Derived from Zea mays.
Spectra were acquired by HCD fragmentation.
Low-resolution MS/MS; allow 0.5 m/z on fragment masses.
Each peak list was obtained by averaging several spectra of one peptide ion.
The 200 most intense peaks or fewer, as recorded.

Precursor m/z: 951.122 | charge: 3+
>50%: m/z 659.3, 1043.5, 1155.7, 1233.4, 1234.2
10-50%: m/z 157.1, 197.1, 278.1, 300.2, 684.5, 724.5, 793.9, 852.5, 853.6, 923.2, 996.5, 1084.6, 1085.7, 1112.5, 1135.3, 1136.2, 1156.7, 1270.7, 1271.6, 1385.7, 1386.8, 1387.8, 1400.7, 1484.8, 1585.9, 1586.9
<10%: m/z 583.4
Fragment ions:
y_1-18 157.1
b_6 583.4
b_12^2 or y_12-18^2 684.5
y_6 724.5
y_14^2 793.9
y_7 852.5
y_16^2 923.2
y_17^2 996.5
y_9 1084.6
y_9 isotope 1085.7
y_19^2 1135.3
y_10 1155.7
y_10 isotope 1156.7
y_21^2 or b_22^2 1233.4
y_11 1270.7
y_11 isotope 1271.6
y_12 1385.7
y_13 1484.8
y_14 1585.9
Sequence: SNGQPVYNFC(+57.02)VTVDDATMQISHVIR (99%)
Modified residues: carbamidomethylation on C10
Formula: C122H191N35O40S2
Explained intensity: 54%